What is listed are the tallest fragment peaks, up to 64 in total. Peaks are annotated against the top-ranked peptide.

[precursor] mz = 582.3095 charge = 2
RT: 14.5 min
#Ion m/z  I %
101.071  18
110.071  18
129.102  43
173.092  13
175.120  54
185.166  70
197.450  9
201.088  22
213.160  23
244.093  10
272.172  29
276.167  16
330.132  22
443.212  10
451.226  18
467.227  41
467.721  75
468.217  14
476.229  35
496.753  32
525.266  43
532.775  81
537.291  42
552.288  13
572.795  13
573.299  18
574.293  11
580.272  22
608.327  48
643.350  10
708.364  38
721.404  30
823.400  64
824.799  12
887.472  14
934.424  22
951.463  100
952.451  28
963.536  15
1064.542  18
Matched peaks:
y7	951.463
y8^2	532.775
y7-NH3^2	467.721
a2	185.166
y6	823.400
y1	175.120
y7-H2O^2	467.227
y5	708.364
y7^2	476.229
b2	213.160
y4	580.272
y7-NH3	934.424
prec-H2O^2	573.299
imm(Q)	101.071
y3	451.226
y8	1064.542
int QD	244.093
Peptide: VLQDKEFER
Conf.: high
Other contenders: none
Modified residues: none | Molecular formula: C51H82N14O17 | Monoisotopic mass: 1162.5982 Da | Mass error: +5.3 ppm | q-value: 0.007 | Order not fixed by the main ion series: F7-E8
Probably co-isolated: AEELLAPHGAR/2 at m/z 582.31, with b2 201.088, b3 330.132, b4 443.212, y5 537.291, y6 608.327, y9 963.536

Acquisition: Sample conditions: material: cells; genotype: wild type; treatment: electron donor: methanol; dose: 20 mM; medium: sulfate basal medium with cobalt and vitamin B12; time: mid-exponential phase. Protease for the digest: trypsin. Acquisition: HCD on Orbitrap Exploris 480.